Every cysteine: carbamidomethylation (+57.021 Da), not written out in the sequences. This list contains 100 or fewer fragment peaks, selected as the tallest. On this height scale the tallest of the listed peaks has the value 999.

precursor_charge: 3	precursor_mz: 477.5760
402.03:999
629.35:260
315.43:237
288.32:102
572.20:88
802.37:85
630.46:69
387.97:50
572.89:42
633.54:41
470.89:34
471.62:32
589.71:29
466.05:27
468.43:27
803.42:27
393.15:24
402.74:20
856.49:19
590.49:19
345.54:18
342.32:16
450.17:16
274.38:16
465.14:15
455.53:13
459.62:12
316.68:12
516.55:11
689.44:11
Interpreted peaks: b8++ = 402.03; y5+ = 629.35; y5++ = 315.43; y2+ or b5++ = 288.32; b11++ = 572.20; b8+ = 802.37; y5+ M+1 = 630.46; precursor-H2O+++ = 471.62; b8+ M+1 = 803.42; y8+ = 856.49
Leading candidate: SHHNVGGLPEDLR, probability 99%
Mods: none | Calculated monoisotopic mass: 1429.7062 Da | Explained intensity: 81% | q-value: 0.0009 | Source protein: GMP synthase [glutamine-hydrolyzing] (guaA, B1XLR5) | Observed mass: 1429.706 Da

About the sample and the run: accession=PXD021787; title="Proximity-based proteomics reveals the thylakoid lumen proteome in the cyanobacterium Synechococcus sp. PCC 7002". The study's record names Synechococcus sp. and Picosynechococcus sp. PCC 7002. Conditions of this sample: strain: PCC 7002; material: cells; medium: A+ medium, 37 °C, continuous light; treatment: biotin-phenol 2.5 mM 30 min then H2O2 10 mM 1 min (APEX2 labelling); extract: streptavidin enrichment of biotinylated proteins, on-bead trypsin digest. Protease used: trypsin. Acquisition instrument: Q Exactive HF-X. Expect fragment mass errors of up to 0.5 m/z.